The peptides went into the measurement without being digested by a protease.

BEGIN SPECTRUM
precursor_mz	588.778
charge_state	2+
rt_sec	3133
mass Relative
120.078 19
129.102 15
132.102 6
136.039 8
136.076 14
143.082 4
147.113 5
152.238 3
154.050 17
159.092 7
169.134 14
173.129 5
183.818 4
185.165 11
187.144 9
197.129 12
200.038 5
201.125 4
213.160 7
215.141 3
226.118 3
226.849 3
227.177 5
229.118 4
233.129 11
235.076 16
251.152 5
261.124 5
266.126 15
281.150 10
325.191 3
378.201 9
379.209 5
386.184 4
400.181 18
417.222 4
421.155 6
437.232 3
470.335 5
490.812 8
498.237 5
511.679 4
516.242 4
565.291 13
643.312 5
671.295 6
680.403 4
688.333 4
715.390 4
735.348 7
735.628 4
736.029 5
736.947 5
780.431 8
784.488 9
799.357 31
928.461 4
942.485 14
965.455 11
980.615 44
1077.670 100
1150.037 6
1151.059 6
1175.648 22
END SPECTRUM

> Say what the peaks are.
y2 +YV 281.150, y3 +P 378.201, y5 +HQ 643.312, y7 +WL 942.485, b2 +SM(ox) 235.076, b3 +W 421.155, b5 +LH 671.295, b6 +Q 799.357, b6^2+ 400.181, LHQ internal 379.209, WLH internal 437.232, WLHQ internal 565.291, Imm-Y 136.076, Imm-W 159.092

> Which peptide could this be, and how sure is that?
SM(ox)WLHQPYV
Probability correct: 0.99